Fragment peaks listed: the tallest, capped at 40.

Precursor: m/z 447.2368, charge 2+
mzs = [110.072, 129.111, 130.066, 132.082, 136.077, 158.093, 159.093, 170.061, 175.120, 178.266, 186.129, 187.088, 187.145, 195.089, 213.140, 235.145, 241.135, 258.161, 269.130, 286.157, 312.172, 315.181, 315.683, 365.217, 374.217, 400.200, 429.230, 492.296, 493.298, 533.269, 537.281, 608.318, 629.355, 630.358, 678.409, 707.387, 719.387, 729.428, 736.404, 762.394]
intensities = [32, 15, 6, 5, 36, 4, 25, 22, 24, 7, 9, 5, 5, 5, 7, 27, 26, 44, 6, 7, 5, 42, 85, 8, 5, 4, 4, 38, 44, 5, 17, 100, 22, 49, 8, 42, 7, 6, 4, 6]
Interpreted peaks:
immonium Y: 136.077
y(1)-NH3: 158.093
immonium W: 159.093
y(1): 175.120
a(2): 258.161
b(2): 286.157
y(3): 374.217
y(4): 537.281
y(5): 608.318
y(6): 707.387
Interpretation: WVAYQAR - 99%
Mods: none | Molecular formula: C42H60N12O10 | Calculated monoisotopic mass: 892.4555 Da | Error: +3.9 ppm | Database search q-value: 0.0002 | Protein: Probable methyltransferase protein (RHE_PC00054, Q2K197) | Position in protein: 20-26 | Species: Rhizobium etli

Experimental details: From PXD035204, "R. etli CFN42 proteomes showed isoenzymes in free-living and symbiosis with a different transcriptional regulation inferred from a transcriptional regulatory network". The sample was obtained from Rhizobium etli CFN 42. Recorded for this sample: strain: CFN42; material: bacteroids from root nodules; setting: symbiosis with Phaseolus vulgaris; time: 18 days post-inoculation. Protein digestion was performed with trypsin. The measurements used LTQ as the mass spectrometer and HCD for fragmentation.